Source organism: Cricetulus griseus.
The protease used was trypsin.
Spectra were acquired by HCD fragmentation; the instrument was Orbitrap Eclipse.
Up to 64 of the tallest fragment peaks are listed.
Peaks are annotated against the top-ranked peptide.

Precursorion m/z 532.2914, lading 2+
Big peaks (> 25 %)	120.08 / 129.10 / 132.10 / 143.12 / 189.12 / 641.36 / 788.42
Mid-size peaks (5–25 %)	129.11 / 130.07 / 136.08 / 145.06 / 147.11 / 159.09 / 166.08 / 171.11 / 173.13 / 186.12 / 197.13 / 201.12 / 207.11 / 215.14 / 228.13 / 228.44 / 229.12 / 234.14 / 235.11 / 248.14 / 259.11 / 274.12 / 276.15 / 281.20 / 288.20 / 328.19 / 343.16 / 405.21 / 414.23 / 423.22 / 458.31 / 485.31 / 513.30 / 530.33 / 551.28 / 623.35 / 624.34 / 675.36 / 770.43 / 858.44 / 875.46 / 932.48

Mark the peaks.
y1 +L 132.10, y2 +G 189.12, y3 +S 276.15, y4 +F 423.22, y5 +Q 551.28, b2 +GK 186.12, b4 +LD 414.23, b5 +V 513.30, b6 +Q 641.36, b7 +F 788.42, b8 +S 875.46, b9 +G 932.48, y2-H2O 171.11, y4-H2O 405.21, b3-H2O 281.20, b6-H2O 623.35, b6-NH3 624.34, b7-H2O 770.43, b8-NH3 858.44, a5 485.31, int(SG) 145.06, int(LD-CO) 201.12, int(FS-CO) 207.11, int(VQ) 228.13, int(LD) 229.12, int(FS) 235.11, int(DVQ) 343.16, immonium F 120.08

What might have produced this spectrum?
GKLDVQFSGL
P(correct): 99%

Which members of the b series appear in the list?
b2, b4, b5, b6, b7, b8 and b9.

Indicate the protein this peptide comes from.
Filamin, alpha (Flna, A0A8C2LZW1), residues 905 to 914 (not unique: other genes encoding it, 2).